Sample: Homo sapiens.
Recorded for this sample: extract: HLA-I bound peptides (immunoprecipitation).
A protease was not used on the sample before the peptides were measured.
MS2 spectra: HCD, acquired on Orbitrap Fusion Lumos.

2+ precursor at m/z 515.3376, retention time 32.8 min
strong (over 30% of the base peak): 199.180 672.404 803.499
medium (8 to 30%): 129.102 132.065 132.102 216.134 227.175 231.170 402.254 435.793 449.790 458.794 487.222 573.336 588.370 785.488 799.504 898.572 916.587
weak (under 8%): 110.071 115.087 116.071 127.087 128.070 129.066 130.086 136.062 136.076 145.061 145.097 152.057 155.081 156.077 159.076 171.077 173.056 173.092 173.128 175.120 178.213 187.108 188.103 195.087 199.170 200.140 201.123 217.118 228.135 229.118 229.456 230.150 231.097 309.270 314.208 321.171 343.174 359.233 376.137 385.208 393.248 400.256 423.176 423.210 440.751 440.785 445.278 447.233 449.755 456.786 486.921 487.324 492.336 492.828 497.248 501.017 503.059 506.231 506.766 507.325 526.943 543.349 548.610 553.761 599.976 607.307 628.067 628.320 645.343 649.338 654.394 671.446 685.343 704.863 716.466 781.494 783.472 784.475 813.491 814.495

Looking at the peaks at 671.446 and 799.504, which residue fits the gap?
Delta = 128.058; match: glutamine (Q) (residue mass 128.059).

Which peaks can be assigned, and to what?
132.102 (y1 +I), 231.170 (y2 +V), 487.324 (y4 +KQ), 588.370 (y5 +T), 716.466 (y6 +K), 803.499 (y7 +S), 402.254 (y7++), 916.587 (y8 +I), 458.794 (y8++), 227.175 (b2 +II), 314.208 (b3 +S), 543.349 (b5 +KT), 671.446 (b6 +K), 799.504 (b7 +Q), 400.256 (b7++), 898.572 (b8 +V), 449.790 (b8++), 785.488 (y7-H2O), 393.248 (y7-H2O++), 781.494 (b7-H2O), 440.785 (b8-H2O++), 199.180 (a2), 173.128 (internal IS-CO), 200.140 (internal QV-CO), 201.123 (internal IS), 216.134 (internal SK), 228.135 (internal QV), 230.150 (internal KT), 445.278 (internal SKTK)

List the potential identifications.
IISKTKQVI (confident)

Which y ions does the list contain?
y1, y2, y4, y5, y6, y7 and y8.

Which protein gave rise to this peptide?
Kinesin light chain 1 (KLC1, Q07866), residues 24 to 32.

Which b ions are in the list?
b2, b3, b5, b6, b7 and b8.

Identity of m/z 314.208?
The peak at m/z 314.208 is the ion b3, which here means the first 3 residues (IIS), charge 1+.